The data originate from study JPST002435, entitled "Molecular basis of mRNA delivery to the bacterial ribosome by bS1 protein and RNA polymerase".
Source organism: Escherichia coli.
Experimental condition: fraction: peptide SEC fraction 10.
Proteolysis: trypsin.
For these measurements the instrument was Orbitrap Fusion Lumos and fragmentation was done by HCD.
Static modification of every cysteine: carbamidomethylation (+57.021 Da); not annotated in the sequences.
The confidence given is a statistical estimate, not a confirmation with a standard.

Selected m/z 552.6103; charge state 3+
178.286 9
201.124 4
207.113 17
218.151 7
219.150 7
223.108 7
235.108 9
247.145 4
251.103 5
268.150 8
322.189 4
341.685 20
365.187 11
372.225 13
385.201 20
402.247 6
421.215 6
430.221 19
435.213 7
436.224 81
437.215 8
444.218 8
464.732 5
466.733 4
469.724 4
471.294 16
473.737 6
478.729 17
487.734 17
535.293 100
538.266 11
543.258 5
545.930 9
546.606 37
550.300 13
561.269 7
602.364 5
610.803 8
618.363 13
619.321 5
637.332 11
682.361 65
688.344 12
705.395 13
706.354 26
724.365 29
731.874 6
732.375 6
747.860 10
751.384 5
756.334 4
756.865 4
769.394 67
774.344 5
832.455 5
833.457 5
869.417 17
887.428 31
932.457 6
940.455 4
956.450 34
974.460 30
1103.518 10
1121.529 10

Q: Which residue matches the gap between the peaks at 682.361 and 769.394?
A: Observed 87.033, residue mass 87.032, matched to serine (S).

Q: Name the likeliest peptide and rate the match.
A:
1. IAHDISSYSFVAM(ox)AK	99%

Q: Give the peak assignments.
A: 218.151 (y2 +AK), 365.187 (y3 +M(ox)), 436.224 (y4 +A), 535.293 (y5 +V), 268.150 (y5^2), 682.361 (y6 +F), 341.685 (y6^2), 769.394 (y7 +S), 385.201 (y7^2), 932.457 (y8 +Y), 466.733 (y8^2), 322.189 (b3 +IAH), 437.215 (b4 +D), 550.300 (b5 +I), 637.332 (b6 +S), 724.365 (b7 +S), 887.428 (b8 +Y), 444.218 (b8^2), 974.460 (b9 +S), 487.734 (b9^2), 1121.529 (b10 +F), 561.269 (b10^2), 610.803 (b11^2 +V), 201.124 (y2-NH3), 372.225 (y4-CH4SO), 471.294 (y5-CH4SO), 618.363 (y6-CH4SO), 705.395 (y7-CH4SO), 751.384 (y7-H2O), 619.321 (b6-H2O), 706.354 (b7-H2O), 869.417 (b8-H2O), 435.213 (b8-H2O^2), 956.450 (b9-H2O), 478.729 (b9-H2O^2), 1103.518 (b10-H2O), 546.606 (precursor-H2O^3), 207.113 (internal SF-CO), 219.150 (internal FV-CO), 223.108 (internal SY-CO), 235.108 (internal SF), 247.145 (internal FV), 251.103 (internal SY)

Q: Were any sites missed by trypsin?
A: No site was missed.

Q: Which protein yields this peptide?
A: Enoyl-[acyl-carrier-protein] reductase [NADH] FabI (fabI, P0AEK5), residues 115 to 129.